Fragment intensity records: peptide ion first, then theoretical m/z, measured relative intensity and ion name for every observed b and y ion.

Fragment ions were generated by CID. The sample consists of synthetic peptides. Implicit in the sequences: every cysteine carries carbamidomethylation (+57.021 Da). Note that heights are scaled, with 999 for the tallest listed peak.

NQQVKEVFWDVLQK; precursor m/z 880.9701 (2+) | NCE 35
243.109, int 1 = b2; 275.171, int 96 = y2; 371.167, int 472 = b3; 388.255, int 280 = y3; 468.253, int 30 = y7++; 470.236, int 541 = b4
487.259, int 697 = b8++; 487.324, int 697 = y4; 517.787, int 5 = y8++; 580.298, int 52 = b9++; 582.308, int 40 = y9++; 598.331, int 76 = b5
602.351, int 429 = y5; 637.812, int 400 = b10++; 646.356, int 40 = y10++; 687.346, int 146 = b11++; 695.890, int 33 = y11++; 727.373, int 296 = b6
743.888, int 60 = b12++; 759.919, int 146 = y12++; 788.430, int 567 = y6; 807.917, int 55 = b13++; 823.949, int 426 = y13++; 826.442, int 617 = b7
935.499, int 972 = y7; 973.510, int 329 = b8; 1034.567, int 640 = y8; 1159.589, int 276 = b9; 1163.609, int 916 = y9; 1274.616, int 662 = b10
1291.704, int 999 = y10; 1373.685, int 291 = b11; 1390.773, int 398 = y11; 1486.769, int 243 = b12; 1518.832, int 157 = y12; 1614.828, int 77 = b13

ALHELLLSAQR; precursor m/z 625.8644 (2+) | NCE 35
185.128, int 13 = b2; 287.669, int 3 = y5++; 303.178, int 49 = y2; 322.187, int 162 = b3; 339.203, int 5 = b6++; 344.211, int 53 = y6++
374.215, int 170 = y3; 451.230, int 193 = b4; 461.247, int 390 = y4; 533.804, int 999 = y9++; 564.314, int 274 = b5; 574.331, int 454 = y5
590.346, int 81 = y10++; 677.398, int 327 = b6; 687.415, int 461 = y6; 790.482, int 403 = b7; 800.499, int 302 = y7; 877.514, int 158 = b8
929.541, int 346 = y8; 948.551, int 7 = b9; 1066.600, int 34 = y9; 1076.610, int 35 = b10

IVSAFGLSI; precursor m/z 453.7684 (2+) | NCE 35
132.102, int 58 = y1; 213.160, int 163 = b2; 219.134, int 467 = y2; 300.192, int 54 = b3; 332.218, int 288 = y3; 371.229, int 174 = b4
389.239, int 999 = y4; 518.297, int 545 = b5; 536.308, int 128 = y5; 575.319, int 184 = b6; 607.345, int 55 = y6; 688.403, int 783 = b7
694.377, int 116 = y7; 775.435, int 465 = b8; 793.445, int 91 = y8

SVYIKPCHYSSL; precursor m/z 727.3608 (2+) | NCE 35
219.134, int 13 = y2; 306.166, int 28 = y3; 350.171, int 461 = b3; 432.189, int 4 = y7++; 463.255, int 215 = b4; 469.229, int 40 = y4
493.250, int 77 = b8++; 496.237, int 45 = y8++; 552.779, int 91 = y9++; 574.781, int 307 = b9++; 591.350, int 25 = b5; 606.288, int 101 = y5
618.298, int 359 = b10++; 634.311, int 999 = y10++; 661.814, int 236 = b11++; 683.845, int 37 = y11++; 688.403, int 16 = b6; 766.319, int 21 = y6
848.433, int 54 = b7; 863.372, int 968 = y7; 985.492, int 277 = b8; 991.467, int 629 = y8; 1104.551, int 209 = y9; 1148.556, int 106 = b9
1235.588, int 13 = b10; 1267.614, int 170 = y10; 1322.620, int 1 = b11; 1366.682, int 1 = y11

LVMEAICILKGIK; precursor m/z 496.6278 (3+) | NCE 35
147.113, int 7 = y1; 159.113, int 1 = y3++; 213.160, int 999 = b2; 223.160, int 4 = y4++; 279.702, int 8 = y5++; 317.218, int 26 = y3
336.244, int 12 = y6++; 344.200, int 61 = b3; 416.260, int 37 = y7++; 445.313, int 42 = y4; 472.802, int 208 = y8++; 473.243, int 208 = b4
508.320, int 298 = y9++; 544.280, int 27 = b5; 558.397, int 25 = y5; 572.842, int 451 = y10++; 586.333, int 8 = b10++; 614.843, int 13 = b11++
657.364, int 19 = b6; 671.385, int 22 = b12++; 671.481, int 22 = y6; 687.896, int 849 = y12++; 817.395, int 8 = b7; 831.512, int 27 = y7
930.479, int 3 = b8; 944.596, int 3 = y8; 1015.633, int 3 = y9; 1043.563, int 3 = b9; 1171.658, int 1 = b10; 1228.679, int 4 = b11

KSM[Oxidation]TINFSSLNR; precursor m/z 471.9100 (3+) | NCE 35
175.119, int 155 = y1; 182.088, int 3 = b3++; 216.134, int 25 = b2; 245.143, int 68 = y4++; 288.659, int 154 = y5++; 289.154, int 315 = b5++
289.162, int 315 = y2; 346.176, int 175 = b6++; 362.193, int 216 = y6++; 363.170, int 41 = b3; 402.246, int 370 = y3; 419.214, int 665 = y7++
419.710, int 665 = b7++; 463.226, int 726 = b8++; 464.217, int 327 = b4; 489.278, int 999 = y4; 506.742, int 201 = b9++; 526.280, int 25 = y9++
563.284, int 141 = b10++; 576.310, int 541 = y5; 577.301, int 390 = b5; 620.306, int 53 = b11++; 691.344, int 325 = b6; 723.378, int 130 = y6
837.421, int 115 = y7; 838.413, int 172 = b7; 925.445, int 59 = b8; 950.505, int 1 = y8; 1012.477, int 12 = b9; 1051.553, int 1 = y9
1125.561, int 1 = b10

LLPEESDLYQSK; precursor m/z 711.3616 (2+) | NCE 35
227.175, int 10 = b2; 234.145, int 4 = y2; 324.228, int 1 = b3; 362.203, int 9 = y3; 453.271, int 1 = b4; 525.267, int 14 = y4
582.313, int 6 = b5; 598.278, int 999 = y10++; 638.351, int 6 = y5; 654.820, int 5 = y11++; 669.345, int 4 = b6; 753.378, int 7 = y6
784.372, int 2 = b7; 840.410, int 15 = y7; 897.456, int 10 = b8; 969.452, int 12 = y8; 1060.520, int 11 = b9; 1098.495, int 6 = y9
1188.578, int 8 = b10; 1195.548, int 76 = y10; 1275.610, int 3 = b11; 1308.632, int 1 = y11

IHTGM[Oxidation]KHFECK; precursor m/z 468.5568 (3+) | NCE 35
147.113, int 114 = y1; 251.150, int 726 = b2; 307.143, int 563 = y2; 352.198, int 172 = b3; 360.660, int 575 = y5++; 409.219, int 133 = b4
411.208, int 134 = b7++; 424.708, int 934 = y6++; 436.186, int 268 = y3; 526.736, int 408 = y8++; 549.263, int 324 = b9++; 577.260, int 999 = y9++
583.254, int 232 = y4; 645.790, int 184 = y10++; 684.350, int 139 = b6; 720.313, int 228 = y5; 848.408, int 120 = y6

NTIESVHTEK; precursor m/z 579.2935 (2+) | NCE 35
216.098, int 204 = b2; 276.155, int 47 = y2; 307.169, int 1 = y5++; 329.182, int 180 = b3; 350.685, int 11 = y6++; 377.203, int 224 = y3
391.196, int 7 = b7++; 415.206, int 24 = y7++; 458.225, int 102 = b4; 471.748, int 523 = y8++; 506.241, int 26 = b9++; 514.262, int 267 = y4
522.272, int 246 = y9++; 545.257, int 25 = b5; 613.330, int 103 = y5; 644.325, int 21 = b6; 700.362, int 486 = y6; 781.384, int 147 = b7
829.405, int 999 = y7; 882.432, int 53 = b8; 942.489, int 685 = y8; 1011.474, int 70 = b9; 1043.537, int 17 = y9

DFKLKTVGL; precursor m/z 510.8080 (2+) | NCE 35
189.123, int 51 = y2; 259.171, int 3 = y5++; 263.103, int 35 = b2; 288.192, int 16 = y3; 316.692, int 1 = b5++; 367.216, int 3 = b6++
379.760, int 374 = y7++; 389.239, int 50 = y4; 391.198, int 33 = b3; 416.750, int 35 = b7++; 453.295, int 999 = y8++; 504.282, int 72 = b4
517.334, int 154 = y5; 630.419, int 540 = y6; 632.377, int 49 = b5; 733.424, int 21 = b6; 758.513, int 190 = y7; 832.493, int 66 = b7
889.514, int 17 = b8; 905.582, int 1 = y8